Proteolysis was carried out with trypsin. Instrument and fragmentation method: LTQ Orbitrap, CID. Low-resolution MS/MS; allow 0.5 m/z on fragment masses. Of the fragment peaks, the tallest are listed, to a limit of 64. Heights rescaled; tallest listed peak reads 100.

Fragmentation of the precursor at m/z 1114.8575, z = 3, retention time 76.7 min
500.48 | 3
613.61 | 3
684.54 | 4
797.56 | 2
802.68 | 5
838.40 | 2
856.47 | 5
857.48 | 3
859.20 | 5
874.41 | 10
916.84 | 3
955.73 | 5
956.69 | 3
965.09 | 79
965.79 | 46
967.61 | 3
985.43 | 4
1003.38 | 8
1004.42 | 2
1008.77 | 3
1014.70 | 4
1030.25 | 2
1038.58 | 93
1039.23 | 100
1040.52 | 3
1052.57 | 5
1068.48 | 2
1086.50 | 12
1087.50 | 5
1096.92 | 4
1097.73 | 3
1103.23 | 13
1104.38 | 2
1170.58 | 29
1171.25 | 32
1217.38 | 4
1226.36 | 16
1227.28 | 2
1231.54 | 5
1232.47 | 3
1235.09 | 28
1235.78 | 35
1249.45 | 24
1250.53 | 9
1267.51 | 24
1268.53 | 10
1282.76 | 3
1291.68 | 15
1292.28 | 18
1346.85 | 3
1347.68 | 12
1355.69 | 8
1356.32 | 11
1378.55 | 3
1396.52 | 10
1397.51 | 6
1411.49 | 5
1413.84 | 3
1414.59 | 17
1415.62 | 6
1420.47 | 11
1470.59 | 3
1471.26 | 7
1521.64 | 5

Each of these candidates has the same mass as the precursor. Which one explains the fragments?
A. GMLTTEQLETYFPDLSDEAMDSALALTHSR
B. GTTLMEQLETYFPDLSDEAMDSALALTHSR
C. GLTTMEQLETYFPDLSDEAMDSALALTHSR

Answer A: GMLTTEQLETYFPDLSDEAMDSALALTHSR.

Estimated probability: 99%
Assigned peaks: 1038.58 -> y19^2+, 965.09 -> y18^2+, 1170.58 -> y21^2+, 1235.09 -> y22^2+, 1267.51 -> b11, 1249.45 -> b11-H2O, 1414.59 -> b12, 1226.36 -> y22-H2O^2+ or y22-NH3^2+, 1291.68 -> y23^2+, 1086.50 -> b10-H2O, 1420.47 -> y25^2+, 1396.52 -> b12-H2O, 874.41 -> b8, 1268.53 -> b11 iso1, 1003.38 -> b9, 1355.69 -> y24^2+, 1415.62 -> b12 iso1, 985.43 -> b9-H2O, 1470.59 -> y26^2+, 797.56 -> y7, 1004.42 -> b9 iso1